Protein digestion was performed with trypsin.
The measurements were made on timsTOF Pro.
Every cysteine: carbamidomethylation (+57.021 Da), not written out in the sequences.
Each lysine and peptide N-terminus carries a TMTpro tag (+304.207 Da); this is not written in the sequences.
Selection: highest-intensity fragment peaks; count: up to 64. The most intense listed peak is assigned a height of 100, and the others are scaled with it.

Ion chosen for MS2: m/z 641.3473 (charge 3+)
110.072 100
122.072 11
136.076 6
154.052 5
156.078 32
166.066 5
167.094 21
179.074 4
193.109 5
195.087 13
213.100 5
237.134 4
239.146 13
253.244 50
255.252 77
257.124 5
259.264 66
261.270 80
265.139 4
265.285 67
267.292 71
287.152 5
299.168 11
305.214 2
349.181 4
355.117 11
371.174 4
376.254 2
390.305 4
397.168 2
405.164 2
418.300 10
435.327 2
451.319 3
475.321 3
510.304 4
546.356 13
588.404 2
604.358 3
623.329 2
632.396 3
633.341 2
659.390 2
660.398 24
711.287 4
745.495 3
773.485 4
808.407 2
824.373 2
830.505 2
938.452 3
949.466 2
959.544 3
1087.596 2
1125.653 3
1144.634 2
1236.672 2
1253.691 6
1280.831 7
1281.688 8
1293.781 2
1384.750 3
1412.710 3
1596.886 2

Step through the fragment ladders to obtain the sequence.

Precursor neutral mass is 1921.020 Da (m/z 641.3473, charge state 3+).

y ions, from the C-terminus, starting at water plus a proton (19.018):
y1 156.078: +137.060 = H
y2 213.100: +57.022 = G
y? 510.304: +297.204 = a gap that this step does not resolve
Interval from the last y ion to the full peptide (MH+): 1411.72 = a gap that this step does not resolve

Reading from the N-terminal end, the b series starts at a proton (1.007):
b1 418.300: +417.293 = L/I with the terminal +304.21
b2 546.356: +128.056 = Q
b3 660.398: +114.042 = N
b4 773.485: +113.087 = L/I
b5 830.505: +57.020 = G
b6 959.544: +129.039 = E
b7 1087.596: +128.052 = Q
b8 1144.634: +57.038 = G
b9 1281.688: +137.054 = H
b10 1412.710: +131.022 = M

From these steps alone: LQNLGEQGHM[297.204 Da]GH. L stands for leucine or isoleucine, which have the same mass.

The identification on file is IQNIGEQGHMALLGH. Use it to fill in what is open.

297.204 = ALL (calculated 297.205)
Calculated mass 1921.016 Da; observed 1921.020 Da.

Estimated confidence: 99%
Explained peaks:
ion	m/z
y1	156.078
y2	213.100
y5	510.304
b1	418.300
b2	546.356
b3	660.398
b4	773.485
b5	830.505
b6	959.544
b7	1087.596
b8	1144.634
b9	1281.688
b10	1412.710
y2-18	195.087
a1	390.305
a3	632.396
a4	745.495
a9	1253.691
int GHMA	397.168
imm(H)	110.072
intact tag	305.214